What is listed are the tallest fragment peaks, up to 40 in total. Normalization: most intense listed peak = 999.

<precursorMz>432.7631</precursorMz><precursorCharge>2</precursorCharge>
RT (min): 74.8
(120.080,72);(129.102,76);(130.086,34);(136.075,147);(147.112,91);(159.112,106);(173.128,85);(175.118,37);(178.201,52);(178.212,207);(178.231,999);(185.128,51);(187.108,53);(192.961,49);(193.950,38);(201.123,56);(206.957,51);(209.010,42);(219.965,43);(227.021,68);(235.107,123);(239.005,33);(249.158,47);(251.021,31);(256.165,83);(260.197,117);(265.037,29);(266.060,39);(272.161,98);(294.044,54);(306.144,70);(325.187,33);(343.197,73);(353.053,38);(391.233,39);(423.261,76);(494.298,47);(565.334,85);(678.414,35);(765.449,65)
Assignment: VSLAAYLK
Match confidence: almost certain, 99%
Molecular formula: C41H69N9O11
Bond coverage: 7 of 7
Measured neutral mass: 863.512 Da
Peptide ends: one end was not made by the enzyme
Residues the ladder does not order: none
Fragment matches: imm. Y (136.075) | y2 (260.197) | a2 (159.112) | int. SLA (272.161) | y1 (147.112) | y5 (565.334) | int. LAA (256.165) | y3 (423.261) | y1-H2O (129.102) | int. SLAA (343.197) | int. AAY (306.144) | y7 (765.449) | b2 (187.108) | y4 (494.298) | y6 (678.414) | y1-NH3 (130.086)

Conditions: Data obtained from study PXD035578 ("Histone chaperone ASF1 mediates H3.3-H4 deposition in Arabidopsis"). Biological source: Arabidopsis thaliana. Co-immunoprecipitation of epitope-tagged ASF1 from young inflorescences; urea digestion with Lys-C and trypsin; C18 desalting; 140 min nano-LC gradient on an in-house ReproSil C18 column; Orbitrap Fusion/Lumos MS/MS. Recorded for this sample: strain: Col-0; method: IP-MS, 140 min gradient, Orbitrap. Digestion enzyme: trypsin. Fragmentation was carried out by HCD.